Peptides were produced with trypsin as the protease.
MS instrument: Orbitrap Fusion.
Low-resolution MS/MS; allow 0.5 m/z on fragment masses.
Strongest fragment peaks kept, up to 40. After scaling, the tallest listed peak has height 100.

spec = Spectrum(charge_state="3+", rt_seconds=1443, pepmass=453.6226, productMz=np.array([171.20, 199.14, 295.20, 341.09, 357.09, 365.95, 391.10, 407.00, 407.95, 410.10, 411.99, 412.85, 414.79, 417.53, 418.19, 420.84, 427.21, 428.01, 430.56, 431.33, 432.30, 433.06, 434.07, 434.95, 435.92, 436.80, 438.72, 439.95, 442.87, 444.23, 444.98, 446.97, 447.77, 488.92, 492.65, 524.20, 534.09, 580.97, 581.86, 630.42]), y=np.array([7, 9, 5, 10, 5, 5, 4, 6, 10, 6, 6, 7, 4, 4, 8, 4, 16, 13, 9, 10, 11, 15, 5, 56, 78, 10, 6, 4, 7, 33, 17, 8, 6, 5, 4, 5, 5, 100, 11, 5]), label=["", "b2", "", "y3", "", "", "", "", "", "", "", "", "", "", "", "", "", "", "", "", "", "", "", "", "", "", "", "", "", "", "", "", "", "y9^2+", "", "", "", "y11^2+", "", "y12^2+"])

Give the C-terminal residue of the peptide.
Lysine, written K.

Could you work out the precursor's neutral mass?
1357.846 Da; that is (m/z − 1.00728) times 3.

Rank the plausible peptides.
VVIASHILGKPPK
ID confidence: 99%

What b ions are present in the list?
b2.

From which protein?
Acyl-CoA dehydrogenase (mmgC, A0A6N3GFS8), residues 372 to 384; number of other genes with the same peptide: 1.

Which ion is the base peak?
m/z 580.97 represents y11^2+, namely the last 11 residues (IASHILGKPPK), charge 2+.